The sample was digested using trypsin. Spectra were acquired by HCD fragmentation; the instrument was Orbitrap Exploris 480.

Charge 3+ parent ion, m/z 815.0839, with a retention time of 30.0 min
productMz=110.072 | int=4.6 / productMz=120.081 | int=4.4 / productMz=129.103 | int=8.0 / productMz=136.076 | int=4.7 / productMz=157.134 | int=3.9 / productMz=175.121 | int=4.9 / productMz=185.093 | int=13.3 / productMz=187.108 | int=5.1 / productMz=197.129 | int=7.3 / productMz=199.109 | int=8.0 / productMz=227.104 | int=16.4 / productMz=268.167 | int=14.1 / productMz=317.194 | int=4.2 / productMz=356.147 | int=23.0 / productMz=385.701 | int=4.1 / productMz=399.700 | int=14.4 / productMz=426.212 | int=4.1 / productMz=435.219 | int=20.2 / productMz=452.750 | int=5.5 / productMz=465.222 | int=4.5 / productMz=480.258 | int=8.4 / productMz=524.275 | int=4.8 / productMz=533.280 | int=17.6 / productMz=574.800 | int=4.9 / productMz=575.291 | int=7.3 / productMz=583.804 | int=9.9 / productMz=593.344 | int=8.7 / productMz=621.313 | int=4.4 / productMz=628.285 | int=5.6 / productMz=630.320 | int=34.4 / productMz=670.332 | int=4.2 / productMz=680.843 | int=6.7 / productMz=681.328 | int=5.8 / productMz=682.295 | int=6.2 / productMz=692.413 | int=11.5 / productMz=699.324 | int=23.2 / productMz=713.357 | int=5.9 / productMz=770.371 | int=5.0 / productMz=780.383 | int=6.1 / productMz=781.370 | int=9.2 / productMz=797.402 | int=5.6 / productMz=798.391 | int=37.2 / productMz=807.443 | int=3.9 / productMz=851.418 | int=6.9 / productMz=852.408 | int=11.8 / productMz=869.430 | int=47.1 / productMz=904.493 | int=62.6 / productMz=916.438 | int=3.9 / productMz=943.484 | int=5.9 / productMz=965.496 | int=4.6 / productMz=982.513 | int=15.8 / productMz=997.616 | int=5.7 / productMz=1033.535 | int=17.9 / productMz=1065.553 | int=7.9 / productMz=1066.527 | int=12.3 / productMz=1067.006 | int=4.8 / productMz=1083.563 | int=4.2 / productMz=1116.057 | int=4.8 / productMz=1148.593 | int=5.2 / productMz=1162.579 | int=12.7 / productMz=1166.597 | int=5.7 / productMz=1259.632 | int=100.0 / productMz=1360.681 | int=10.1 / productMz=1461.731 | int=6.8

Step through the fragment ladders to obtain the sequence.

The precursor m/z of 815.0839 at charge 3+ translates to a neutral mass of 2442.230 Da.

In the y series, reading runs from the C-terminus and begins at water plus a proton (19.018):
y1 175.121: +156.103 = R
y3 317.194: +142.073 = a gap consistent with A + A
y4 480.258: +163.064 = Y
y5 593.344: +113.086 = L/I
y6 692.413: +99.069 = V
y7 807.443: +115.030 = D
y8 904.493: +97.050 = P
y9 1033.535: +129.042 = E
y10 1162.579: +129.044 = E
y11 1259.632: +97.053 = P
y12 1360.681: +101.049 = T
y13 1461.731: +101.050 = T
Step from the last y ion to MH+: 981.51 = residues left unassigned

b ions: N-terminus first, starting mass one proton (1.007):
b 465.222: +464.215 = residues left unassigned
b 628.285: +163.063 = Y
b 699.324: +71.039 = A
b 798.391: +99.067 = V
b 869.430: +71.039 = A
b 982.513: +113.083 = L/I
b 1083.563: +101.050 = T

These steps get as far as {464.215}YAVALTTPEEPDVLY{142.073}R, leaving the gaps open. L stands for leucine or isoleucine, which have the same mass.

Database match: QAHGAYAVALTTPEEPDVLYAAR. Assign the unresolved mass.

The gap of 464.215 is QAHGA, calculated 464.213.
The gap of 142.073 is AA, calculated 142.074.
The whole peptide comes to 2442.218 Da, against 2442.230 measured.

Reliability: near certain
Ion assignments: y11 1259.632, y8 904.493, b9 869.430, b8 798.391, y11^2+ 630.320, b7 699.324, int. PEE 356.147, b9^2+ 435.219, y9 1033.535, b11-18^2+ 533.280, int. PE 227.104, b10 982.513, b8^2+ 399.700, y10 1162.579, b11-17 1066.527, b9-17 852.408, y6 692.413, y12 1360.681, b12-18^2+ 583.804, b8-17 781.370, y5 593.344, y4 480.258, int. TP 199.109, b11-18 1065.553, b9-18 851.418, y13 1461.731, y12^2+ 680.843, b7-17 682.295, b8-18 780.383, b12-18 1166.597, b6 628.285, y8^2+ 452.750, y1 175.121, imm. Y 136.076, imm. H 110.072, b10-17 965.496, b5 465.222, y11-18^2+ 621.313, y3 317.194, b11 1083.563, b9-18^2+ 426.212, y7 807.443